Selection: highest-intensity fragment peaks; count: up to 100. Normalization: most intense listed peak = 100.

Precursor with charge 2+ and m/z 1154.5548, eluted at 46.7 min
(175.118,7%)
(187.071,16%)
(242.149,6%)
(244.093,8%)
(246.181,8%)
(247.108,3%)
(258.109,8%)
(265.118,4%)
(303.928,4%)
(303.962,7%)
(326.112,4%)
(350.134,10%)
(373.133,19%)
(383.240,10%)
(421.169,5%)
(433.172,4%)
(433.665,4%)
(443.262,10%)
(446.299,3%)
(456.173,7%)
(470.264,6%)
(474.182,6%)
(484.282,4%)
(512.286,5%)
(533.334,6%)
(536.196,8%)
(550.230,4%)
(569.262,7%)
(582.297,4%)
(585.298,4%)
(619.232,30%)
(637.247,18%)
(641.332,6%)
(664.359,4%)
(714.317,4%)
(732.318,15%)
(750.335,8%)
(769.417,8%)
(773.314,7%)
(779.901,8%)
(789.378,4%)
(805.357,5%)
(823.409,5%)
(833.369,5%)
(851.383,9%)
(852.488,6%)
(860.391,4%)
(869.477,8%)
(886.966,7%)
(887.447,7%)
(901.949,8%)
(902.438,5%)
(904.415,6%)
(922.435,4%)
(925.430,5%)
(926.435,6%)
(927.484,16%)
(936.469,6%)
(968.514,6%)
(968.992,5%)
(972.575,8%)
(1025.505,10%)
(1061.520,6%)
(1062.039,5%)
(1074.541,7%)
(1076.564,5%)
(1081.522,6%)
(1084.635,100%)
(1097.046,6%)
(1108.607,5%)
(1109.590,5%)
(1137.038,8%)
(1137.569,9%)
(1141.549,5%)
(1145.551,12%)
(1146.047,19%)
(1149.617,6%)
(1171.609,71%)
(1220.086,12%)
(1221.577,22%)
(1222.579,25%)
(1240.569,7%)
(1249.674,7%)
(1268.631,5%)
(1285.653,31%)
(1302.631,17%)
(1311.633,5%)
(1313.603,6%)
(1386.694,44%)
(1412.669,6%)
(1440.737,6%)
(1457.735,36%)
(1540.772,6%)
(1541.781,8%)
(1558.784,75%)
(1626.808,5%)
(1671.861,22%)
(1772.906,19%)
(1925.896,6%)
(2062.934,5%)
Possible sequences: {"DAGEYTITATNPFGTKEEHVK": "99%"}
Modified residues: none; Chemical formula: C101H154N26O36; Monoisotopic mass: 2307.1019 Da; Explained intensity: 57%; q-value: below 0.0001; Source protein: Titin (Ttn, A2ASS6); Protein positions: 22235-22255; Taxon: Mus musculus; Stretches of unproven order: G14-T15
Fragment annotation: 187.071: b2, 244.093: b3, 246.181: y2, 247.108: internal-YT-H2O, 258.109: internal-AGE, 265.118: internal-YT, 350.134: internal-GEY, 373.133: b4, 383.240: y3, 421.169: internal-AGEY, 512.286: y4, 536.196: b5, 619.232: b6-H2O, 637.247: b6, 641.332: y5, 732.318: b7-H2O, 750.335: b7, 769.417: y6, 779.901: y14 2+, 833.369: b8-H2O, 851.383: b8, 886.966: y16 2+, 904.415: b9-H2O, 927.484: y8, 1061.520: y19 2+, 1074.541: y9, 1081.522: b20 2+, 1097.046: y20 2+, 1145.551: prec-H2O 2+, 1146.047: prec-NH3 2+, 1171.609: y10, 1268.631: y11-NH3, 1285.653: y11, 1386.694: y12, 1440.737: y13-NH3, 1457.735: y13, 1540.772: y14-H2O, 1541.781: y14-NH3, 1558.784: y14, 1671.861: y15, 1772.906: y16, 1925.896: b18, 2062.934: b19

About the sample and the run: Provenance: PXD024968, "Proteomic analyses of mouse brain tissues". Derived from Mus musculus. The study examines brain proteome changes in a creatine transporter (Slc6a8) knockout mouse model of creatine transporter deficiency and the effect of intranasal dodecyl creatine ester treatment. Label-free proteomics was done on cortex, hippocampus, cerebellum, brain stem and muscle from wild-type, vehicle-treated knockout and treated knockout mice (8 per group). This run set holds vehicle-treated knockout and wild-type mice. Digestion protease: trypsin. Which instrument and fragmentation? Q Exactive HF and HCD.